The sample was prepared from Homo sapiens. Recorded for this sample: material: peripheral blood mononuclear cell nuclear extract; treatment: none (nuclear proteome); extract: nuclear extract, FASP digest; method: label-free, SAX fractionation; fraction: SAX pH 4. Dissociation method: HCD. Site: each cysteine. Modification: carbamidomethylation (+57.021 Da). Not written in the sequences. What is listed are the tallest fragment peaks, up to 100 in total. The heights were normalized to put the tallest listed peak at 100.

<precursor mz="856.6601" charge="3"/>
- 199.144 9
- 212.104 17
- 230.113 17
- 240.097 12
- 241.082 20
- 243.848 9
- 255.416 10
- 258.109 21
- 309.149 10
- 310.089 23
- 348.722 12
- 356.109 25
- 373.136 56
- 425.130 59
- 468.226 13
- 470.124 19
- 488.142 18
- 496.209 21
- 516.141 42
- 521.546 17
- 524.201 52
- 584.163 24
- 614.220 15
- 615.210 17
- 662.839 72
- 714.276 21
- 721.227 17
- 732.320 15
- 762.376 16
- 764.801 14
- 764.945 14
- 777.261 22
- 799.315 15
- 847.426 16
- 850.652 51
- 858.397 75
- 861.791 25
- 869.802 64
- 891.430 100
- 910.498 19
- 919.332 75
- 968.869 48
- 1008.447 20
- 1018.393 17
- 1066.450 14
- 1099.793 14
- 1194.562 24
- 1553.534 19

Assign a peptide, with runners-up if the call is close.
QEDCVVVWGECNHSFHNCCM 0.99

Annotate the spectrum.
310.089 = y(2), 470.124 = y(3), 584.163 = y(4), 721.227 = y(5), 869.802 = y(13)(2+), 919.332 = y(14)(2+), 968.869 = y(15)(2+), 258.109 = b(2), 373.136 = b(3), 240.097 = b(2)-H2O, 241.082 = b(2)-NH3, 356.109 = b(3)-NH3, 516.141 = b(4)-NH3, 614.220 = b(5)-H2O, 615.210 = b(5)-NH3, 714.276 = b(6)-NH3, 230.113 = a(2), 850.652 = parent-H2O(3+), 199.144 = int VV

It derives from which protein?
RING-box protein 2 (RNF7, Q9UBF6), residues 70 to 89.

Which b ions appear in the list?
b2 and b3.